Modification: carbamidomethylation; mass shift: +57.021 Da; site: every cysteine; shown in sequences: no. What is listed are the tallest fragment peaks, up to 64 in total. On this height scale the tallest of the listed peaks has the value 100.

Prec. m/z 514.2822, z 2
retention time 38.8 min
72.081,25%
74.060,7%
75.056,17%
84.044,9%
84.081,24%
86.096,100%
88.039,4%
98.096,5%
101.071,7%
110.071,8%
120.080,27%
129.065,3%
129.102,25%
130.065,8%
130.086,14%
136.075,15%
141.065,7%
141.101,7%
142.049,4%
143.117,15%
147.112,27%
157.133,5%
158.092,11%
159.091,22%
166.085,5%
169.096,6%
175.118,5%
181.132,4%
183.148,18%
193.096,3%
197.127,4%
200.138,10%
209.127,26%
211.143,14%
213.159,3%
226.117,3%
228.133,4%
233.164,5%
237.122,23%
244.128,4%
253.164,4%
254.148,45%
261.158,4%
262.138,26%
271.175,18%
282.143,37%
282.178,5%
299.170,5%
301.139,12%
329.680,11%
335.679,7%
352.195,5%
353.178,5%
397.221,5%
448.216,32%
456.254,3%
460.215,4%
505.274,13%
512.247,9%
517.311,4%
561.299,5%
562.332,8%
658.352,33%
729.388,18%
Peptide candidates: not identified
Neutral mass: 1026.550 Da

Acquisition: The sample: material: liver. The proteins had been digested by trypsin. Tandem mass spectra were obtained by HCD.